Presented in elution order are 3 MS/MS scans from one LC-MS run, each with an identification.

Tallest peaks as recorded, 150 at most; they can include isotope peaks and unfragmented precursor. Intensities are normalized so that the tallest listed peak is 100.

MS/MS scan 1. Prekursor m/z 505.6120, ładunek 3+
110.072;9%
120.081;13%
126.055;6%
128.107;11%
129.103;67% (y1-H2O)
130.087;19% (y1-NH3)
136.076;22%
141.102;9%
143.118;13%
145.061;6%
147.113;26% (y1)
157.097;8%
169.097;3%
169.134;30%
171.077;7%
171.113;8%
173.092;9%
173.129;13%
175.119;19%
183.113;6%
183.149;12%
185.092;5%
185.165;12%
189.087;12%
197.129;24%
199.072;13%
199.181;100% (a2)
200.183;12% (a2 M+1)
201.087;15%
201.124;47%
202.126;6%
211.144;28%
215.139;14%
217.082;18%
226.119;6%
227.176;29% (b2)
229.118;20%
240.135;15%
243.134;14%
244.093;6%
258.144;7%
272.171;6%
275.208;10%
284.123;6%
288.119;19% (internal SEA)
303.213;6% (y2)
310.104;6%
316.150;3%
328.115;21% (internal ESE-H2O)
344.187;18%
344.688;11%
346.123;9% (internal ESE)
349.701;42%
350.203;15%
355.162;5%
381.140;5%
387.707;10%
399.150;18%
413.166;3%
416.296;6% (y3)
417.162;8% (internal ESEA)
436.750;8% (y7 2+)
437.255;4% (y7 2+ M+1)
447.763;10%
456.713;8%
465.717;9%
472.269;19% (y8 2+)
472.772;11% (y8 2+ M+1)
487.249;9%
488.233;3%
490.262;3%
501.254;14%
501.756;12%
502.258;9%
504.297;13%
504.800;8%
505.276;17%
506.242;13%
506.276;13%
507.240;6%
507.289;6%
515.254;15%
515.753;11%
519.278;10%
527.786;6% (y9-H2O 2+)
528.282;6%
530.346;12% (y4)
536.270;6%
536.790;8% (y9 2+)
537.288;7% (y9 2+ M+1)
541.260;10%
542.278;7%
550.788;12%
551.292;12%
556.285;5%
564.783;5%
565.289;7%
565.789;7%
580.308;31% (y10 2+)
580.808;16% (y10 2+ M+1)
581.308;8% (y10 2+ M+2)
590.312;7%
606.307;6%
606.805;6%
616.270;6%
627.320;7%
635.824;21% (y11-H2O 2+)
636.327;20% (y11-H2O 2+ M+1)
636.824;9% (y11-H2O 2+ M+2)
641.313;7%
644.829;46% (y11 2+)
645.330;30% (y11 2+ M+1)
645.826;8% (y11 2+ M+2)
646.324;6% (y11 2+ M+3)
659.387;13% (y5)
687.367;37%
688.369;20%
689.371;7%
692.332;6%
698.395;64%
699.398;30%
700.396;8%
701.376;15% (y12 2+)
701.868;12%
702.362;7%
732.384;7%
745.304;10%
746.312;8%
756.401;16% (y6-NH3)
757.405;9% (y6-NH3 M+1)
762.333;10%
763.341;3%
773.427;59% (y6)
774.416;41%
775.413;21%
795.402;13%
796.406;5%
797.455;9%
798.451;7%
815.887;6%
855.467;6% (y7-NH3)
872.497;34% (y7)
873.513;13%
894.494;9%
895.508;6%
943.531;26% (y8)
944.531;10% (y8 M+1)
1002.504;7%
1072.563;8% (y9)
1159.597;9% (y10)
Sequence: LLESEAVNENLRK, probability 0.99
Precursor mass error: +2.7 ppm | Bond coverage: 12 of 12 | Order not fixed by the main ion series: none

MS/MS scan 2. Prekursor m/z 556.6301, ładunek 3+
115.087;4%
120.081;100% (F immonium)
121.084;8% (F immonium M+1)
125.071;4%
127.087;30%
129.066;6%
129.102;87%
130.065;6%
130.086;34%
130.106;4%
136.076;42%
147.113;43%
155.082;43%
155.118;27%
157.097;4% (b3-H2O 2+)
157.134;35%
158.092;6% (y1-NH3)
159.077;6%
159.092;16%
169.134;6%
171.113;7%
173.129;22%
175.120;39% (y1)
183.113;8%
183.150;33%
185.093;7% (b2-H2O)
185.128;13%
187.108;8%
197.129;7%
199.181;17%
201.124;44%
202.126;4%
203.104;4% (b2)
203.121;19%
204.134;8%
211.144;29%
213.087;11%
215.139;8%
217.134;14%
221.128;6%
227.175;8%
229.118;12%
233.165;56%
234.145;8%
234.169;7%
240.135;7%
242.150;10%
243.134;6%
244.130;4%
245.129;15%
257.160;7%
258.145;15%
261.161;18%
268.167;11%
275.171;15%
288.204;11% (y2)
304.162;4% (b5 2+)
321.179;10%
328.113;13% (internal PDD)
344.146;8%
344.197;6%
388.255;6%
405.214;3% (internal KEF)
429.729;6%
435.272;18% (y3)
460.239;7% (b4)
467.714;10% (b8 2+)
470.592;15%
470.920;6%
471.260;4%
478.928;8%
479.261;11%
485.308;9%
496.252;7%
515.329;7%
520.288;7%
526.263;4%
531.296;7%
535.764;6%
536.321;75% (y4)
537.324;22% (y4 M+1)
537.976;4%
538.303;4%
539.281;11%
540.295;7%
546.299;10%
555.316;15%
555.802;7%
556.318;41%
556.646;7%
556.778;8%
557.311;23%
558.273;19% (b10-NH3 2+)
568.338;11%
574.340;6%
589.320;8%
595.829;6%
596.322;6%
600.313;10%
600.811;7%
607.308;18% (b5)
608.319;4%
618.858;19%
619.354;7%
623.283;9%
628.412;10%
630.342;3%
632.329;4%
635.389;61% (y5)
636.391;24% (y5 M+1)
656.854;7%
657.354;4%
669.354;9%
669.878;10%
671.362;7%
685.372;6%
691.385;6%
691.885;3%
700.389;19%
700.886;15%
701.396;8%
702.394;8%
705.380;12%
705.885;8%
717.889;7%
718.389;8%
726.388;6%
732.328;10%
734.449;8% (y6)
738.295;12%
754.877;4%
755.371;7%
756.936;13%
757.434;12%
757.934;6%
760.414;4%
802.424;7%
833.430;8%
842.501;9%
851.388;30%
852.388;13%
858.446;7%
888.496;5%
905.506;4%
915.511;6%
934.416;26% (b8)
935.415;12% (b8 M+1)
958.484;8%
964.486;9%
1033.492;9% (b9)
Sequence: TTKEFPDDVVTFIR, probability 0.90
Precursor mass error: +7.1 ppm | Bond coverage: 9 of 13 | Order not fixed by the main ion series: K3-E4, P6-D8

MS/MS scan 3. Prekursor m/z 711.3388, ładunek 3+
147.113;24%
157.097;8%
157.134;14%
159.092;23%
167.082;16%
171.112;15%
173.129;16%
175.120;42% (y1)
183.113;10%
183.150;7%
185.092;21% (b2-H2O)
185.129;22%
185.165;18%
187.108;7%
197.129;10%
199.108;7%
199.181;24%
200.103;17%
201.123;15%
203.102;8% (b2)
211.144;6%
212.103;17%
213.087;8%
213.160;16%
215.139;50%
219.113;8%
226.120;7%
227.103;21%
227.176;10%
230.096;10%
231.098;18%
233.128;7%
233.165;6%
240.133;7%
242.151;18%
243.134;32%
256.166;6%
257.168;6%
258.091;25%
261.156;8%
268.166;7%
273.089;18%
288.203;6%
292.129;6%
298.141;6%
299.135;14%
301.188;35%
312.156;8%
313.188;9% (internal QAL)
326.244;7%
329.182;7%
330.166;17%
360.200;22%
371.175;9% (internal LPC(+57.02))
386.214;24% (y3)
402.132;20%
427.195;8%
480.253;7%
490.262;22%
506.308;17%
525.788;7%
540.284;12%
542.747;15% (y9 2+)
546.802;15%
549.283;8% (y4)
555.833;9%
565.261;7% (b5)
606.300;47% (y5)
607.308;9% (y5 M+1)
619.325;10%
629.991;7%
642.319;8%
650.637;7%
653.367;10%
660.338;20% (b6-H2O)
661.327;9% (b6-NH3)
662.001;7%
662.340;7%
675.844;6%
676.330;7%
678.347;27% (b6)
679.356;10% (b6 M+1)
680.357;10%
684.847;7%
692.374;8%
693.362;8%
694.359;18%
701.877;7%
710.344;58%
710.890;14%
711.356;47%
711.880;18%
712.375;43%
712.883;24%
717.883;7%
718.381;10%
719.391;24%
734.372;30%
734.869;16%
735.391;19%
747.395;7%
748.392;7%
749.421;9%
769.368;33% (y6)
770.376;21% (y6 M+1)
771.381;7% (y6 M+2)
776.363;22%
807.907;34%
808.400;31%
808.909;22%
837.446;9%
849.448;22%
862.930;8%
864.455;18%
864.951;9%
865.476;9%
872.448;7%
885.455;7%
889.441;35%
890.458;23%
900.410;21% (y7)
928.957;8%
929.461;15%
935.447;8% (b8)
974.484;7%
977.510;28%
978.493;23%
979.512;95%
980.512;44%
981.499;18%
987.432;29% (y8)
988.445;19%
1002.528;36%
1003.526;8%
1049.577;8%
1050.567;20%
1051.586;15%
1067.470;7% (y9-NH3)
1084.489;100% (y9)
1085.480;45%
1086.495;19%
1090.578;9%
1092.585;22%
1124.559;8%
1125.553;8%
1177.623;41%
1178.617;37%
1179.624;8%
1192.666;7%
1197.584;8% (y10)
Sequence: TTYQALPC(+57.02)LPSMYGYPNR, probability 0.99
Precursor mass error: +3.7 ppm | Bond coverage: 12 of 17 | Order not fixed by the main ion series: Y3-A5, P7-C8, P16-N17

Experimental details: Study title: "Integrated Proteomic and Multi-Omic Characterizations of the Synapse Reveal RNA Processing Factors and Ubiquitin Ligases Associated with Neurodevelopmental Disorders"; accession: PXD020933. Organisms in this study: Homo sapiens and Mus musculus. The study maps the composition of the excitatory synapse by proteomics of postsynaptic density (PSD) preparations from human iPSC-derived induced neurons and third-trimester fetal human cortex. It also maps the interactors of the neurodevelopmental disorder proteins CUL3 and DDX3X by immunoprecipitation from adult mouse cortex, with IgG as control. PSD fractionation (sucrose/Triton/deoxycholate) or antibody immunoprecipitation from cortex lysate; SDS-PAGE, gel slices trypsin-digested, peptides extracted, stage-tip desalting; nanoLC (EASY-nLC1200) on Q Exactive Plus Orbitrap. The enzyme used for digestion was trypsin. Method used for fragmentation: HCD.